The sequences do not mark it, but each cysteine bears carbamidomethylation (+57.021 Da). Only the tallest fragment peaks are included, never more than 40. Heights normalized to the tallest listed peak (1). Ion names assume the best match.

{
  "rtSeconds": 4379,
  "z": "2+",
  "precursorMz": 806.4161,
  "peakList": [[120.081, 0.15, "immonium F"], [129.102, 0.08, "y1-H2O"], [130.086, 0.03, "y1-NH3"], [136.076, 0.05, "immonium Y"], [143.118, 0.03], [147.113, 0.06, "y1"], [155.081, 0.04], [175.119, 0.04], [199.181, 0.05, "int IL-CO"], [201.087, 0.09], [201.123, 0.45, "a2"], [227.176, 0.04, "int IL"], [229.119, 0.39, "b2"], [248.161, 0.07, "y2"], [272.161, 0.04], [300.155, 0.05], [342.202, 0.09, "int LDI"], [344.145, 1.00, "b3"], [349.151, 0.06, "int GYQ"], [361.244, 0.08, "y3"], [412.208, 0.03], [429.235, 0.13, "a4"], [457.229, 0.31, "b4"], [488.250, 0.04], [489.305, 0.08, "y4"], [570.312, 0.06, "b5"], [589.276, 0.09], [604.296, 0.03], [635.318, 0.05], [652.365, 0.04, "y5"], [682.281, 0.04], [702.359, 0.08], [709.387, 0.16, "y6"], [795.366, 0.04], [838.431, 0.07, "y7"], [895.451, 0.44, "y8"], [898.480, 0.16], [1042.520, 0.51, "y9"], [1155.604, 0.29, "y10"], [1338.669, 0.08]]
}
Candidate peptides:
  DLDILFGEGYQLTK (prob. 99%)
Calculated mass: 1610.8192 Da
Precursor error: -1.0 ppm
Share of listed intensity explained: 84%
Bond coverage: 12 of 13
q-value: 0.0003
Neutral mass: 1610.818 Da
Order not fixed by the main ion series: D1-L2

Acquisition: Proteins were subjected to digestion with trypsin. Mass spectrometer Orbitrap Exploris 480, fragmentation HCD.